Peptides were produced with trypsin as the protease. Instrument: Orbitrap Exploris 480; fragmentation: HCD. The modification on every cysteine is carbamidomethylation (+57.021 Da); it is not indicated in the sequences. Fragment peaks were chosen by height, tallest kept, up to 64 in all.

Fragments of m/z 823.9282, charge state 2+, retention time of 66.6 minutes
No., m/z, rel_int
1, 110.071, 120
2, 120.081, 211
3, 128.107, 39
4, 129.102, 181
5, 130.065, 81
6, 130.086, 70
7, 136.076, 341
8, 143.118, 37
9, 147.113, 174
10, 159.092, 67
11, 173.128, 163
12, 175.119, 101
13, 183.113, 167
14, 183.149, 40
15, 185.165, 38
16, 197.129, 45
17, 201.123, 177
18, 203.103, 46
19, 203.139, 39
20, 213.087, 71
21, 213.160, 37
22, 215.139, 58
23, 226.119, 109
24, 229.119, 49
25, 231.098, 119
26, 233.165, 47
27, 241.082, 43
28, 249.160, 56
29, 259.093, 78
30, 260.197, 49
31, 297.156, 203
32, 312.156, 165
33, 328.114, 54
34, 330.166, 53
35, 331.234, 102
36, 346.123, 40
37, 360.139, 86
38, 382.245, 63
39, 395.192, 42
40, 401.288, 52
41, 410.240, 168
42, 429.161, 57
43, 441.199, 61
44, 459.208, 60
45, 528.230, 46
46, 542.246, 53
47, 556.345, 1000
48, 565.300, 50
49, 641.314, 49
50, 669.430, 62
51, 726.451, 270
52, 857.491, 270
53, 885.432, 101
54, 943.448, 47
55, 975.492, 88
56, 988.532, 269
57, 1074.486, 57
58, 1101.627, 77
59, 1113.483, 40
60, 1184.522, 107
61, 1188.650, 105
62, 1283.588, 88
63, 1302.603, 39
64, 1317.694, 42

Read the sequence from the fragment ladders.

The 2+ precursor at m/z 823.9282 corresponds to a neutral mass of 1645.842 Da.

For the y series, read from the C-terminus and start from water plus a proton (19.018):
y1 147.113: +128.095 = K
y2 260.197: +113.084 = L/I
y3 331.234: +71.037 = A
y5 556.345: +225.111 = a gap, perhaps P + Q
y6 669.430: +113.085 = L/I
y7 726.451: +57.021 = G
y8 857.491: +131.040 = M
y9 988.532: +131.041 = M
y11 1188.650: +200.118 = a gap, perhaps L/I + S, or T + V
y12 1317.694: +129.044 = E
Between the last y ion and the whole peptide (MH+): 329.16 = a gap, not read here

Starting from a proton (1.007), the b series reads from the N-terminus:
b2 201.123: +200.116 = a gap, perhaps L/I + S, or T + V
b3 330.166: +129.043 = E
b4 459.208: +129.042 = E

So far the sequence reads [200.116]EE[200.118]MMGL[225.111]ALK, with masses in place of the unread parts. Mass does not tell L from I, so L stands for either.

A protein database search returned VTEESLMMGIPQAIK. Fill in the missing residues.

VT weighs 200.116, for the gap of 200.116.
SL weighs 200.116, for the gap of 200.118.
PQ weighs 225.111, for the gap of 225.111.
The whole peptide comes to 1645.842 Da, against 1645.842 measured.

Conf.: 0.99
Peak assignments:
- 147.113: y1
- 260.197: y2
- 331.234: y3
- 556.345: y5
- 669.430: y6
- 726.451: y7
- 857.491: y8
- 988.532: y9
- 1188.650: y11
- 1317.694: y12
- 201.123: b2
- 330.166: b3
- 459.208: b4
- 129.102: y1-H2O
- 130.086: y1-NH3
- 183.113: b2-H2O
- 312.156: b3-H2O
- 441.199: b4-H2O
- 528.230: b5-H2O
- 641.314: b6-H2O
- 173.128: a2
- 203.103: TE-CO internal
- 213.087: TE-H2O internal
- 226.119: PQ internal
- 231.098: TE internal
- 241.082: EE-H2O internal
- 259.093: EE internal
- 297.156: PQA internal
- 328.114: EES-H2O internal
- 346.123: EES internal
- 360.139: TEE internal
- 410.240: IPQA internal